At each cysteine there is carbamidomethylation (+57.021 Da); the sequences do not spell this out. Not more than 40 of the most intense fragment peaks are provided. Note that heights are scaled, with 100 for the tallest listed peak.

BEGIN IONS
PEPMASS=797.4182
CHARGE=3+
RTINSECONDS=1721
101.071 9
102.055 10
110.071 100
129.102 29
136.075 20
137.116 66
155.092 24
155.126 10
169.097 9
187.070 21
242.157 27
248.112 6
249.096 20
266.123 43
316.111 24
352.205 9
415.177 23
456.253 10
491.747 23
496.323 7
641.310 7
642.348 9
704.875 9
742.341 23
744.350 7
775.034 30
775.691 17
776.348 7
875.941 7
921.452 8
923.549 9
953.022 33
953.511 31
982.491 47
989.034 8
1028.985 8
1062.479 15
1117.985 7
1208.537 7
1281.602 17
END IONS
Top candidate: ADEVAPAKKAKPAMPQDSVPSPR
Probability: 90%
Not ruled out: none in contention
Molecular formula: C103H172N30O33S | Cleavages seen: 8 of 22 | Protein: ATP-citrate synthase (ACLY, P53396) | Neutral mass: 2389.233 Da
Fragment assignments:
456.253: y4+
642.348: y6+
982.491: y9+
491.747: y9++
1281.602: y12+
641.310: y12++
953.022: y18++
187.070: b2+
316.111: b3+
415.177: b4+
704.875: b14++
496.323: int(PAKKA)
101.071: Q immonium
102.055: E immonium

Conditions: In terms of species, the sample is from Homo sapiens. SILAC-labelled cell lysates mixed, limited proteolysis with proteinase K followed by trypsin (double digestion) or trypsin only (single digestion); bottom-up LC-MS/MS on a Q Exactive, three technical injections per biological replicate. Recorded for this sample: material: cell lysate; method: SILAC, Q Exactive; silac pair: MCF-10A vs MCF-7. Protease: trypsin. Fragmentation method: HCD.